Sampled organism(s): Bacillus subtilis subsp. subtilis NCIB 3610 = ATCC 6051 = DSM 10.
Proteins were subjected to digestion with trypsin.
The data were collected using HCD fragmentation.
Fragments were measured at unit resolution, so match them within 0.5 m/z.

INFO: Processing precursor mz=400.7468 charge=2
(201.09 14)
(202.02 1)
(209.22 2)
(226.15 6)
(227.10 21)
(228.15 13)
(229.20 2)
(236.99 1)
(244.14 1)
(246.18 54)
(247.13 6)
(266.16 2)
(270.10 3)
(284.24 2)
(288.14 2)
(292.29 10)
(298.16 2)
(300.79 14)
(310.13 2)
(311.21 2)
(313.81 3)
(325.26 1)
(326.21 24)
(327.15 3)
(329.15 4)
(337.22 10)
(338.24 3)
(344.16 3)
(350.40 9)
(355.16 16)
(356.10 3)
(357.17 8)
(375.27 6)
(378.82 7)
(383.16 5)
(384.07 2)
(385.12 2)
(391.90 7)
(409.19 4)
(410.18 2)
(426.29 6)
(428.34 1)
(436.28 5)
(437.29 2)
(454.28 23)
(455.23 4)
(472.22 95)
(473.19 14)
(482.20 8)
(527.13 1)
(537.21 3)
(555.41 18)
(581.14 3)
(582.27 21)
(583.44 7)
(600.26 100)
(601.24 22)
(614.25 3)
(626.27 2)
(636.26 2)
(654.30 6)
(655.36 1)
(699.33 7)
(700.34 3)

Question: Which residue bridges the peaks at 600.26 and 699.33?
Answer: Between the peaks lies a gap of 99.07, matching valine (V), for which the residue mass is 99.07.

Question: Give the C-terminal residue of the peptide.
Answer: Lysine [K].

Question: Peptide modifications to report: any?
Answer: No, there is none to report.

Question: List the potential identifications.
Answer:
1. TVKPEVK (99%)

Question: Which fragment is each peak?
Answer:
mz,ion
201.09,b2
246.18,y2
300.79,y5²⁺
311.21,b3-H2O
329.15,b3
350.40,y6²⁺
357.17,y3-H2O
375.27,y3
409.19,b4-NH3
426.29,b4
454.28,y4-H2O
472.22,y4
473.19,y4 isotope
537.21,b5-H2O
555.41,b5
582.27,y5-H2O
600.26,y5
601.24,y5 isotope
654.30,b6
655.36,b6 isotope
699.33,y6
700.34,y6 isotope